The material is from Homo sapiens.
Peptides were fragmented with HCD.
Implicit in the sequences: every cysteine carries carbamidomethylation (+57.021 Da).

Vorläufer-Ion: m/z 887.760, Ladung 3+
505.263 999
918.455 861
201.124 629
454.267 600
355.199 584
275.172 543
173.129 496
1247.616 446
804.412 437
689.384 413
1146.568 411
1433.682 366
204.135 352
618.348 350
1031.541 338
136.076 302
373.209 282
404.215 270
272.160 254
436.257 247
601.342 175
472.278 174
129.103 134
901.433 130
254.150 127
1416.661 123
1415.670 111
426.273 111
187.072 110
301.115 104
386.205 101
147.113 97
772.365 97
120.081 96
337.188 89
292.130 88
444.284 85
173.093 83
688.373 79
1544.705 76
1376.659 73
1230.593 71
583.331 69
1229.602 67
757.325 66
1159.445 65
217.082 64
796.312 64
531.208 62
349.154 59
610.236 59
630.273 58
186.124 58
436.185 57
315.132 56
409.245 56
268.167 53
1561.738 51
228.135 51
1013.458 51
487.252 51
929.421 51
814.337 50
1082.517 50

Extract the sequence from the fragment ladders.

The precursor at m/z 887.760, charge 3+, has a neutral mass of 2660.258 Da.

The y ladder begins at 19.018 (water plus a proton) and is read from the C-terminus:
y1 147.113: +128.095 = K
y2 204.135: +57.022 = G
y3 275.172: +71.037 = A
y4 404.215: +129.043 = E
y5 505.263: +101.048 = T
y6 618.348: +113.085 = L/I
y7 689.384: +71.036 = A
y8 804.412: +115.028 = D
y9 918.455: +114.043 = N
y10 1031.541: +113.086 = L/I
y11 1146.568: +115.027 = D
y12 1247.616: +101.048 = T
y13 1376.659: +129.043 = E
y14 1433.682: +57.023 = G
y15 1561.738: +128.056 = Q
Intact peptide (MH+) less the final y ion: 1099.53 = residues left unassigned

The b series goes from the N-terminus, and its starting value is a proton (1.007):
b2 201.124: +200.117 = a gap consistent with L/I + S, or T + V
b3 272.160: +71.036 = A
b4 373.209: +101.049 = T
b5 472.278: +99.069 = V

Joining the ladders at b 472.278 and y 1561.738: 628.26 = residues left unassigned

What the steps support is [gap 200.117]ATV[gap 628.26]QGETDLNDALTEAGK; they leave the rest open. Leu and Ile weigh the same, so both are written L.

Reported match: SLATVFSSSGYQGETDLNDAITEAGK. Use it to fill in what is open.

200.117 Da is SL, whose residues add up to 200.116.
628.26 Da is FSSSGY, whose residues add up to 628.249.
Its calculated mass is 2660.245 Da, and the precursor gives 2660.258.

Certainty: 99%
What each peak is: 120.081 is imm(F) | 129.103 is y1-18 | 136.076 is imm(Y) | 147.113 is y1 | 173.093 is internal AT | 173.129 is a2 | 186.124 is y2-18 | 187.072 is internal GE | 201.124 is b2 | 204.135 is y2 | 217.082 is internal TD | 228.135 is internal LN | 254.150 is b3-18 | 272.160 is b3 | 275.172 is y3 | 292.130 is internal YQ | 301.115 is internal NDA | 315.132 is internal QGE | 349.154 is internal GYQ | 355.199 is b4-18 | 373.209 is b4 | 386.205 is y4-18 | 404.215 is y4 | 436.185 is internal SGYQ | 444.284 is a5 | 454.267 is b5-18 | 472.278 is b5 | 487.252 is y5-18 | 505.263 is y5 | 601.342 is b6-18 | 618.348 is y6 | 688.373 is b7-18 | 689.384 is y7 | 772.365 is y15-18^2 | 804.412 is y8 | 901.433 is y9-17 | 918.455 is y9 | 1013.458 is y20-17^2 | 1031.541 is y10 | 1082.517 is b11-18 | 1146.568 is y11 | 1229.602 is y12-18 | 1230.593 is y12-17 | 1247.616 is y12 | 1376.659 is y13 | 1415.670 is y14-18 | 1416.661 is y14-17 | 1433.682 is y14 | 1544.705 is y15-17 | 1561.738 is y15